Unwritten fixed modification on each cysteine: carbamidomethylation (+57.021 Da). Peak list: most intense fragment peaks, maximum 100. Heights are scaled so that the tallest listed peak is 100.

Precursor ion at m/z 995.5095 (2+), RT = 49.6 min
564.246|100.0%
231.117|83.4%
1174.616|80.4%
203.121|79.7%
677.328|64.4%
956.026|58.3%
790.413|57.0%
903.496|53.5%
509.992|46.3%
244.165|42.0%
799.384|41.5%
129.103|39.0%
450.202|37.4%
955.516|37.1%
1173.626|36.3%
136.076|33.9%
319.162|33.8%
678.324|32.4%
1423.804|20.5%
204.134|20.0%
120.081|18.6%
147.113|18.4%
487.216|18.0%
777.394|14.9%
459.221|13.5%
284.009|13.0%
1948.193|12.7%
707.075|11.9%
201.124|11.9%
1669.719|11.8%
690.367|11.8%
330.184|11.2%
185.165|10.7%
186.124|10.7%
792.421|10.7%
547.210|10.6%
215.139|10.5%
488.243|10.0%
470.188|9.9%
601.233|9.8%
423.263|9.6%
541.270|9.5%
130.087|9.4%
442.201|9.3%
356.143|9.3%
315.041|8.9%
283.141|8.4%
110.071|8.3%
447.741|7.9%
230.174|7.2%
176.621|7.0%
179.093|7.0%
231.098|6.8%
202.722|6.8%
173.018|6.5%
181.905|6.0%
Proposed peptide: MVVTGDNVGNVILLNMDGK isolated at M+1
Probability: 0.45
Alternatives: MVVTGDN[Deamidated]VGNVILLNMDGK (confidence 0.20); MVVTGDNVGN[Deamidated]VILLNMDGK (confidence 0.20)
Source protein: DNA damage-binding protein 2 (DDB2, Q92466)
Neutral mass: 1989.004 Da (M+1 peak)
Assignments for the leading candidate:
y(1)-18	129.10
y(1)-17	130.09
y(1)	147.11
y(2)-18	186.12
int. VT	201.12
a(2)	203.12
y(2)	204.13
b(2)	231.12
y(3)	319.16
b(3)	330.18
y(4)	450.20
y(5)	564.25
y(6)	677.33
y(7)	790.41
y(8)	903.50
y(11)	1173.63

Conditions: The sample comes from Homo sapiens. Protease used: trypsin. The fragments were produced by HCD.